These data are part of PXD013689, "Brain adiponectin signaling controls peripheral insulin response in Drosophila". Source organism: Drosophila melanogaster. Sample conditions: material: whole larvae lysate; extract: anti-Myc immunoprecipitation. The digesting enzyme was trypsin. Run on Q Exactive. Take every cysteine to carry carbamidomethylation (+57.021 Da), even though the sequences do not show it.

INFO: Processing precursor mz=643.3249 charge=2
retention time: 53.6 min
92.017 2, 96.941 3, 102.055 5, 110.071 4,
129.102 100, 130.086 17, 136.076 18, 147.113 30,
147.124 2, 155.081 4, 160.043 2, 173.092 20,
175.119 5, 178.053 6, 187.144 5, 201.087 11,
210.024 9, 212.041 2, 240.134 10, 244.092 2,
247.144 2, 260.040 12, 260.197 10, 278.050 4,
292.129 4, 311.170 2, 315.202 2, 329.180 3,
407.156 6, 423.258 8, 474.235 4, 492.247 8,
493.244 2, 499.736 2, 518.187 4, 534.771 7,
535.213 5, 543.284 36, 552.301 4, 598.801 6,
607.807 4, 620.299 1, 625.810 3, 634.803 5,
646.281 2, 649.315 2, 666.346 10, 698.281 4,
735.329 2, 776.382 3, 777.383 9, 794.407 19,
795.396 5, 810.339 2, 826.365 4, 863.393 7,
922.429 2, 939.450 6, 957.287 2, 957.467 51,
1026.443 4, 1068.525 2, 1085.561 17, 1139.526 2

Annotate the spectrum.
y1 +K = 147.113, y2 +I = 260.197, y3 +Y = 423.258, y4 +E = 552.301, y5 +N = 666.346, y6 +Q = 794.407, y7 +Y = 957.467, y8 +K = 1085.561, y8 2+ = 543.284, y9 2+ +E = 607.807, b2 +AE = 201.087, b3 +K = 329.180, b4 +Y = 492.247, b5 +Q = 620.299, b7 +NE = 863.393, b8 +Y = 1026.443, b9 +I = 1139.526, y1-H2O = 129.102, y1-NH3 = 130.086, y5-NH3 = 649.315, y6-H2O = 776.382, y6-NH3 = 777.383, y7-H2O = 939.450, y8-NH3 = 1068.525, y8-NH3 2+ = 534.771, y9-H2O 2+ = 598.801, b3-H2O = 311.170, b4-H2O = 474.235, a2 = 173.092, parent-NH3 2+ = 634.803, int(NE) = 244.092, int(YQ) = 292.129, int(NEY) = 407.156, int(YQNE) = 535.213, immonium E = 102.055, immonium Y = 136.076

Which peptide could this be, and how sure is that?
AEKYQNEYIK
Posterior probability: 0.99

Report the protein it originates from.
Large ribosomal subunit protein uL30 (RpL7, P32100), residues 57 to 66.

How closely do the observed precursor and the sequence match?
Compared with the calculated m/z (643.3248), the error amounts to +0.2 ppm.